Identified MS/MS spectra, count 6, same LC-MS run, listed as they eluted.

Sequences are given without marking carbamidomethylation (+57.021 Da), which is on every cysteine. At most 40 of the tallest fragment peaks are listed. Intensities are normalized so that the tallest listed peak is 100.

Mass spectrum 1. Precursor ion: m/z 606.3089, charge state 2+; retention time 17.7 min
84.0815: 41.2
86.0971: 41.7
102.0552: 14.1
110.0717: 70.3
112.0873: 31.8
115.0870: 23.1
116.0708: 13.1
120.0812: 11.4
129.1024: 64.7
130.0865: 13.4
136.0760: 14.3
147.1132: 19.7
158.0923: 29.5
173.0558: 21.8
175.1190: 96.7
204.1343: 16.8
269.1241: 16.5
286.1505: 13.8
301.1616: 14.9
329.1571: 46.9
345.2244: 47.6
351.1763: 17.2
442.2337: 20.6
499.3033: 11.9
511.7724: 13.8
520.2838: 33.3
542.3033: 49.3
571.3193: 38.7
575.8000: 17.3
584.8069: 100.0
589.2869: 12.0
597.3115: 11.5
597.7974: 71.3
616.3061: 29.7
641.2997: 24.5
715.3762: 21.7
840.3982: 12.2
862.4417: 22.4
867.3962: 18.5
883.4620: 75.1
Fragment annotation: 175.1190: y1 +R | 345.2244: y3 +GL | 571.3193: y5 +PE | 883.4620: y8 +PSQ | 442.2337: y8++ | 520.2838: y9++ +R | 173.0558: b1 +[+43.0058]-E | 329.1571: b2 +R | 641.2997: b5 +PSQ | 867.3962: b7 +PE | 158.0923: y1-NH3 | 511.7724: y9-NH3++ | 301.1616: a2 | 597.7974: precursor-NH3++ | 86.0971: L/I immonium | 102.0552: E immonium | 112.0873: R-NH3 immonium
Call: [+43.0058]-ERPSQPEGLR (prob. 0.98)
Chemical formula: C49H82N18O18 | Share of listed intensity explained: 51%

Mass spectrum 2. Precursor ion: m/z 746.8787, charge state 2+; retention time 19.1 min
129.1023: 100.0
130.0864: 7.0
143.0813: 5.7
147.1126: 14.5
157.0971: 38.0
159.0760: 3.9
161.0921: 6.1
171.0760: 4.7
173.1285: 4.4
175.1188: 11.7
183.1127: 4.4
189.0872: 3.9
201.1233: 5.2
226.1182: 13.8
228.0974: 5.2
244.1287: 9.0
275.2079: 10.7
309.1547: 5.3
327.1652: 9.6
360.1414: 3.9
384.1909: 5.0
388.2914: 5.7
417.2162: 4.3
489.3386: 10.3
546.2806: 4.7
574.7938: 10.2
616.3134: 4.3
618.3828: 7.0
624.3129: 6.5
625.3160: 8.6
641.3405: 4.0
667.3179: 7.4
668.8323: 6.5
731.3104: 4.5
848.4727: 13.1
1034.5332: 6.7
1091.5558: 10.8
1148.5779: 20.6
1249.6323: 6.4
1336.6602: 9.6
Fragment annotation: 147.1126: y1 +K | 275.2079: y2 +K | 388.2914: y3 +L | 489.3386: y4 +T | 618.3828: y5 +E | 848.4727: y7 +TE | 1034.5332: y9 +GE | 1091.5558: y10 +G | 546.2806: y10++ | 1148.5779: y11 +G | 574.7938: y11++ | 1249.6323: y12 +T | 625.3160: y12++ | 1336.6602: y13 +S | 668.8323: y13++ | 157.0971: b1 +[+43.0058]-I | 244.1287: b2 +S | 130.0864: y1-NH3 | 616.3134: y12-H2O++ | 226.1182: b2-H2O | 327.1652: b3-H2O | 384.1909: b4-H2O | 129.1023: a1 | 159.0760: int. TG | 161.0921: int. ST-CO | 171.0760: int. ST-H2O | 189.0872: int. ST | 360.1414: int. ETE
Call: [+43.0058]-ISTGGGETEETLKK (prob. 0.99)
Chemical formula: C61H105N17O26 | Share of listed intensity explained: 84%

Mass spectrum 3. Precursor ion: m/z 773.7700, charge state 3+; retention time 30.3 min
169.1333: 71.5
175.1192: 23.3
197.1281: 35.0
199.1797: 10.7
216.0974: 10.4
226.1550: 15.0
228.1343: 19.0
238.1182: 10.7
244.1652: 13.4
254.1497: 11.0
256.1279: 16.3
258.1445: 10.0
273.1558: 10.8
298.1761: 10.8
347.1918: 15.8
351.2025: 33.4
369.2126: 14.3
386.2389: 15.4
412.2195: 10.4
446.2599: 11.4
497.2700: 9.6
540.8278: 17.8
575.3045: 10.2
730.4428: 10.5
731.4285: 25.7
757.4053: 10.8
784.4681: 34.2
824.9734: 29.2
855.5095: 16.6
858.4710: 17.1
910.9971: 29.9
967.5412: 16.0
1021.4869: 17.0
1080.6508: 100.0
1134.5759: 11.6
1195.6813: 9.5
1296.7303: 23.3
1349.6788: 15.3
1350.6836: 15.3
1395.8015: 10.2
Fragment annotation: 175.1192: y1 +R | 784.4681: y7 | 855.5095: y8 +A | 1080.6508: y10 +PK | 540.8278: y10++ | 1195.6813: y11 +D | 1296.7303: y12 +T | 1395.8015: y13 +V | 824.9734: y16++ +GPV | 910.9971: y18++ +GD | 967.5412: y19++ +L | 273.1558: b2 +[+43.0058]-KT | 386.2389: b3 +L | 256.1279: b2-NH3 | 369.2126: b3-NH3 | 169.1333: int. PV-CO | 197.1281: int. PV | 226.1550: int. PK | 254.1497: int. GPV | 412.2195: int. DPKA
Call: [+43.0058]-KTLLGDGPVVTDPKAPNVVVTR (prob. 0.99)
Chemical formula: C102H175N29O32 | Share of listed intensity explained: 64%

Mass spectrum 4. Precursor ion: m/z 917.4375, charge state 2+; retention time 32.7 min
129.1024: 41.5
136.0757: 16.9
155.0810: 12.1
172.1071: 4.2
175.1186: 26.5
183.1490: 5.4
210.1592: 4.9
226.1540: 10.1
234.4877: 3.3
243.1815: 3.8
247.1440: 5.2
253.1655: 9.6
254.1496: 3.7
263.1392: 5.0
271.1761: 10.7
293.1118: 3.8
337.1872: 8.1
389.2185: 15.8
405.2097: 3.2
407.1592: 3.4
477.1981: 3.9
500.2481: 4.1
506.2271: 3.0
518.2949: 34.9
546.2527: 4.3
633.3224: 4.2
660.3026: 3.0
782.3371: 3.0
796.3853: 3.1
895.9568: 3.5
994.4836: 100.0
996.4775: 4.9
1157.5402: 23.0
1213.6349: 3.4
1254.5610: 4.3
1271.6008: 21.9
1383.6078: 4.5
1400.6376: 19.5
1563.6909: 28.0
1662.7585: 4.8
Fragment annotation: 175.1186: y1 +R | 405.2097: y3 +TE | 518.2949: y4 +L | 633.3224: y5 +D | 796.3853: y6 +Y | 994.4836: y8 +PT | 1157.5402: y9 +Y | 1271.6008: y10 +N | 1400.6376: y11 +E | 1563.6909: y12 +Y | 782.3371: y12++ | 1662.7585: y13 +V | 172.1071: b1 +[+43.0058]-K | 271.1761: b2 +V | 1254.5610: y10-NH3 | 1383.6078: y11-NH3 | 253.1655: b2-H2O | 254.1496: b2-NH3 | 546.2527: b4-NH3 | 660.3026: b5-NH3 | 243.1815: a2 | 263.1392: int. VY | 293.1118: int. YE | 407.1592: int. YEN | 477.1981: int. PTYD | 506.2271: int. VYEN | 136.0757: Y immonium
Call: [+43.0058]-KVYENYPTYDLTER (prob. 0.99)
Chemical formula: C82H120N20O28 | Share of listed intensity explained: 74%

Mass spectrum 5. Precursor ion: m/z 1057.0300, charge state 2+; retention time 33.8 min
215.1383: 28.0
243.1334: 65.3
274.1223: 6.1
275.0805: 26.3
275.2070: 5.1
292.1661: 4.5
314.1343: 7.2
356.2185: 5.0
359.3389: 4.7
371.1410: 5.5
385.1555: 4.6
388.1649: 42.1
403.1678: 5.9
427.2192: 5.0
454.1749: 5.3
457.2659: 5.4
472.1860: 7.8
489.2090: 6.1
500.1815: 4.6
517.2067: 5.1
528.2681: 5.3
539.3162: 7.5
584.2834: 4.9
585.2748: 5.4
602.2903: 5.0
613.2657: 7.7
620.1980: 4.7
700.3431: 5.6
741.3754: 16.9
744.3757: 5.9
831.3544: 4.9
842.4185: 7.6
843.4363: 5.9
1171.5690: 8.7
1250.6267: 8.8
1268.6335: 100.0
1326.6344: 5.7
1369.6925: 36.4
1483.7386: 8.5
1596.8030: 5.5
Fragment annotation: 275.2070: y2 +KK | 539.3162: y4 +TY | 741.3754: y6 +SD | 842.4185: y7 +T | 1171.5690: y10 +DTL | 1268.6335: y11 +P | 1369.6925: y12 +T | 1596.8030: y14 +NL | 243.1334: b2 +LE | 356.2185: b3 +I | 1250.6267: y11-H2O | 613.2657: b5-NH3 | 215.1383: a2 | 274.1223: int. IC | 275.0805: int. CN | 292.1661: int. YK | 314.1343: int. TPD | 388.1649: int. ICN | 427.2192: int. LTPD | 489.2090: int. CNLT | 517.2067: int. EICN | 528.2681: int. PDTLT
Call: LEICNLTPDTLTSDTYKK selected as M+1 (prob. 0.90)
Chemical formula: C91H150N22O33S | Share of listed intensity explained: 80%

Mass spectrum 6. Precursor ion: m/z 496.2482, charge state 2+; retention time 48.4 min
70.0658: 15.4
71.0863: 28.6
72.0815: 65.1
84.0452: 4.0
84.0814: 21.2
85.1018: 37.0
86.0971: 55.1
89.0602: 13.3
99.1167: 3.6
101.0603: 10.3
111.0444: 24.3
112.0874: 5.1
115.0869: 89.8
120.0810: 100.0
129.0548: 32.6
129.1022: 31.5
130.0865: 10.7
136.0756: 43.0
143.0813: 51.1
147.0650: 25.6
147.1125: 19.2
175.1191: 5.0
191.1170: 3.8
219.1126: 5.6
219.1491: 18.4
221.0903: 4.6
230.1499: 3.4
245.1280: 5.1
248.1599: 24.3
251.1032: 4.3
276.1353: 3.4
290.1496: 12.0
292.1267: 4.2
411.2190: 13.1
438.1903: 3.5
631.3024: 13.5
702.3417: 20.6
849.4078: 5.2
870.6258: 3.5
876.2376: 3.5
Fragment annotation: 147.1125: y1 +K | 248.1599: y2 +T | 411.2190: y3 +Y | 631.3024: y5 +GY | 702.3417: y6 +A | 849.4078: y7 +F | 143.0813: b1 +[+43.0058]-V | 290.1496: b2 +F | 129.1022: y1-H2O | 130.0865: y1-NH3 | 230.1499: y2-H2O | 115.0869: a1 | 191.1170: int. FA-CO | 219.1126: int. FA | 221.0903: int. GY | 276.1353: int. FAG | 292.1267: int. AGY | 72.0815: V immonium | 84.0814: K-NH3 immonium | 120.0810: F immonium | 136.0756: Y immonium
Call: [+43.0058]-VFAGYYTK (prob. 0.99)
Chemical formula: C48H66N10O13 | Share of listed intensity explained: 65%

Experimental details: The material is from Homo sapiens. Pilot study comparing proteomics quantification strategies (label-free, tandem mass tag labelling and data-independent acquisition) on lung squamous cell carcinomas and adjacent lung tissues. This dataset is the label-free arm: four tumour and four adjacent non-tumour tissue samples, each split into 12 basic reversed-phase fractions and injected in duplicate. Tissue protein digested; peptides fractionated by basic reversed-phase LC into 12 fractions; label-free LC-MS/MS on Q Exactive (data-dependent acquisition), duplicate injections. Conditions of this sample: material: lung tissue; clinical group: lung squamous cell carcinoma tumor; method: label-free LC-MS/MS, Q Exactive, basic reversed-phase fractionation; fraction: bRPLC fraction 10. The protease here was trypsin. Acquired with HCD fragmentation.